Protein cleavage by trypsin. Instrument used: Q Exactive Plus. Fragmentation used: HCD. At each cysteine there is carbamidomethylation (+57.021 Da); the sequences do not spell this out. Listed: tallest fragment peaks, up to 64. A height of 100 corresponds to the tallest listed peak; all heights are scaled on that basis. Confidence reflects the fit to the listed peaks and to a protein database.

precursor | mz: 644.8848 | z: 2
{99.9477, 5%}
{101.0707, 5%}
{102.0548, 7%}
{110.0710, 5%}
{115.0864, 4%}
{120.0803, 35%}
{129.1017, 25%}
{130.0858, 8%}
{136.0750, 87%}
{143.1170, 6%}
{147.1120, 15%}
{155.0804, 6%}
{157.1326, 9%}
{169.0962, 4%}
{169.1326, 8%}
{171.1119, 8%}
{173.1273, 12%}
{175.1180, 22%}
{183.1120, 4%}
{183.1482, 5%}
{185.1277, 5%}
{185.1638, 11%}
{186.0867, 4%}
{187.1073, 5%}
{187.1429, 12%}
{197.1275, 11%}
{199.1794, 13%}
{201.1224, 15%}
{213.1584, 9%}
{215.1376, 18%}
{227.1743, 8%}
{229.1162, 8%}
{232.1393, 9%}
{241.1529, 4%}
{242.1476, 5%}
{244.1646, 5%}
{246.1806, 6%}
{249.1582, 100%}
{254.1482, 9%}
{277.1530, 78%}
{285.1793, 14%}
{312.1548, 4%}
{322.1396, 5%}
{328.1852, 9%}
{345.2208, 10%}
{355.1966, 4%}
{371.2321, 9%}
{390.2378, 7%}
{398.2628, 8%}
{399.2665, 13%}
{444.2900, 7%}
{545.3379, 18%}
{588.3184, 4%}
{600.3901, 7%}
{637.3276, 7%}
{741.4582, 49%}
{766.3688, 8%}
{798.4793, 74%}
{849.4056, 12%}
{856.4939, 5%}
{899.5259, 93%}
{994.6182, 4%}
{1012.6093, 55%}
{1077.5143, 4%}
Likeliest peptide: YLLTGPVTVIGR
Estimated confidence: 0.99
Elemental formula: C60H101N15O16; Calculated monoisotopic mass: 1287.7551 Da; Mass error: -0.0 ppm; Matched intensity: 74%; Bond coverage: 9 of 11; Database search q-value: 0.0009; Precursor neutral mass: 1287.755 Da; Residues whose order the peaks leave open: Y1-L2, P6-V7
Peak labels:
  175.1180 y1
  232.1393 y2
  345.2208 y3
  444.2900 y4
  545.3379 y5
  741.4582 y7
  371.2321 y7++
  798.4793 y8
  899.5259 y9
  1012.6093 y10
  277.1530 b2
  390.2378 b3
  249.1582 a2
  143.1170 internal IG-CO
  155.0804 internal GP
  169.1326 internal PV-CO
  171.1119 internal IG
  173.1273 internal VT-CO
  183.1120 internal VT-H2O
  185.1638 internal VI-CO
  187.1429 internal LT-CO
  197.1275 internal PV
  199.1794 internal LL-CO
  201.1224 internal VT
  213.1584 internal VI
  215.1376 internal LT
  227.1743 internal LL
  254.1482 internal GPV
  355.1966 internal TGPV
  136.0750 Y immonium